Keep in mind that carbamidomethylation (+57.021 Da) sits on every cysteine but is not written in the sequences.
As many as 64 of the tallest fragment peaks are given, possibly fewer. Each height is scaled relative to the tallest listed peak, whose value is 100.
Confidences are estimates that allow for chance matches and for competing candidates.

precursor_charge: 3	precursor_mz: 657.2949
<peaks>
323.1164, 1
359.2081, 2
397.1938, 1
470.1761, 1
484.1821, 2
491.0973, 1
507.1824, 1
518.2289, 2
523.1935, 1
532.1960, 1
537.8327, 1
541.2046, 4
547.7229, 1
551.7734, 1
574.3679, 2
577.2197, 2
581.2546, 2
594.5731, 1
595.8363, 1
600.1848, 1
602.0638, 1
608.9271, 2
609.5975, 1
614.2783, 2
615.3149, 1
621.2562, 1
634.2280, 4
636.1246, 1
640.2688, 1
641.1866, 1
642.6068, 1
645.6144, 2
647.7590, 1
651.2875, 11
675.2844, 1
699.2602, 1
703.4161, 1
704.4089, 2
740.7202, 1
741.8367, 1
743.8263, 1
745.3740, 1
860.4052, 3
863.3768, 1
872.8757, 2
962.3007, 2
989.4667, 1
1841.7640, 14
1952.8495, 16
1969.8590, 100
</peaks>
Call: EVMGATNPENADEGTIRK plus a potassium ion in place of a proton (+37.956 Da), site not determined (40%)
Precursor neutral mass: 1968.863 Da
Peak annotations: y5 at 574.3679, y16 3+ at 581.2546, y17 3+ at 614.2783, p-H2O 3+ at 651.2875, y6 at 703.4161, y13 2+ at 741.8367, p at 1969.8590

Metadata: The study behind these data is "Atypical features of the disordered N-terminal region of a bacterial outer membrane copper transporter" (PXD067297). Organism: Caulobacter vibrioides NA1000. Experimental condition: strain: NA1000; medium: PYE. Cleaved with trypsin. Instrument of acquisition: timsTOF Pro.